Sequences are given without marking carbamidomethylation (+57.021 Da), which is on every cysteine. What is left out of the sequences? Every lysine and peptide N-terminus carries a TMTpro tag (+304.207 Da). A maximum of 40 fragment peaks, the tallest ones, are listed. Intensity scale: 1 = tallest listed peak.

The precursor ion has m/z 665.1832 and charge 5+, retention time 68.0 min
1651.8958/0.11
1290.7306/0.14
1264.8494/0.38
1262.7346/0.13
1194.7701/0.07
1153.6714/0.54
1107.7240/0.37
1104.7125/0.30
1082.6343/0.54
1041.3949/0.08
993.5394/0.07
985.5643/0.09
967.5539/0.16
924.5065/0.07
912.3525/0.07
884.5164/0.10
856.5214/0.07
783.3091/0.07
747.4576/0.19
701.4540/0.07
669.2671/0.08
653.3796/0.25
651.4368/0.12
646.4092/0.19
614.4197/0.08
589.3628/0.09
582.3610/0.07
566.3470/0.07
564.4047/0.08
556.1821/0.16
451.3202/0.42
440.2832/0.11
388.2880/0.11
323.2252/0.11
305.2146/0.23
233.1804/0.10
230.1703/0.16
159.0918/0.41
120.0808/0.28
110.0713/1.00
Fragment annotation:
451.3202	y1
582.3610	y2
1082.6343	b4
1153.6714	b5
1290.7306	b6
1651.8958	b9
884.5164	y10-H2O++
1262.7346	a6
110.0713	imm. H
120.0808	imm. F
305.2146	tag ion
Best candidate: EKTDAHFVDVIKEDSLMK
Confidence: probable
Molecular formula: C124[13C]28H249N27[15N]8O43S; Calculated mass: 3320.8796 Da; Mass error: -0.0 ppm; Intensity explained: 46%; Cleavages seen: 6 of 17; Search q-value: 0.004; Protein: Adenylate cyclase type 9 (Adcy9, M0R5U4); Location: 741-758; Taxon: Rattus norvegicus; Precursor neutral mass: 3320.880 Da; Residues whose order the peaks leave open: E1-D4, F7-D9, V10-L16

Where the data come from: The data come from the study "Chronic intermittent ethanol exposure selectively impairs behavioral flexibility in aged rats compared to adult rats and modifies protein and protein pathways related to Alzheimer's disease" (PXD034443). Sampled organism(s): Rattus norvegicus. Recorded for this sample: material: hippocampus; time: aged (70 weeks old at start); tmt mix: ethanol gavage and water gavage rats; fraction: 3. Proteolytic enzyme: trypsin. The mass spectrometer used for acquisition was Q Exactive HF.